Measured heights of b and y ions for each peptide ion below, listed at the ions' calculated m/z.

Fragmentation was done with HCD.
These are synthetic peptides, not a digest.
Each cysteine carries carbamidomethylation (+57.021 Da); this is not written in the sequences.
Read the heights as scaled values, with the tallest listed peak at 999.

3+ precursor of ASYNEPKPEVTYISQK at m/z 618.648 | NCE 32
147.113  308 y1
159.076  340 b2
275.171  118 y2
319.679  41 y5++
362.203  659 y3
370.203  42 y6++
436.183  46 b4
475.287  402 y4
532.785  269 y9++
565.225  76 b5
596.832  113 y10++
638.351  372 y5
645.359  497 y11++
709.880  57 y12++
739.398  431 y6
766.901  597 y13++
790.373  38 b7
790.386  38 b14++
838.467  137 y7
848.433  461 y14++
891.949  277 y15++
967.509  62 y8
1016.468  49 b9
1064.562  999 y9
1289.710  151 y11

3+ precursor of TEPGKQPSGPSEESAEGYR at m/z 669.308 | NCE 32
175.119  70 y1
231.098  423 b2
341.661  17 y6++
395.204  162 y3
524.246  102 y4
562.746  105 y10++
595.283  130 y5
641.325  27 b6
682.315  290 y6
683.299  195 y13++
747.329  37 y14++
811.358  207 y7
811.376  207 y15++
839.887  65 y16++
888.413  999 y17++
940.401  84 y8
1027.433  97 y9
1124.485  50 y10
1181.507  55 y11
1268.539  36 y12
1365.592  322 y13

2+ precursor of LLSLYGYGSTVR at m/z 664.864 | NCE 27
175.119  63 y1
227.175  350 b2
314.207  377 b3
427.292  97 b4
451.722  93 y8++
519.289  239 y5
551.780  52 y10++
682.352  186 y6
739.373  863 y7
902.437  999 y8
1015.521  170 y9
1102.553  736 y10

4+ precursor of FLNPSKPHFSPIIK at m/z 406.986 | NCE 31
147.113  603 y1
187.144  8 y3++
235.670  121 y4++
260.197  446 y2
261.160  357 b2
279.186  12 y5++
307.836  34 b8+++
356.859  17 b9+++
373.281  78 y3
375.203  212 b3
385.870  76 b10+++
417.580  542 y11+++
421.250  163 y7++
455.594  47 y12+++
461.251  69 b8++
469.777  341 y8++
470.334  403 y4
472.255  18 b4
533.824  131 y9++
557.366  224 y5
559.287  8 b5
577.340  205 y10++
578.301  92 b10++
625.866  999 y11++
682.888  79 y12++
704.434  177 y6
841.493  72 y7
938.546  408 y8
1066.641  11 y9
1153.673  17 y10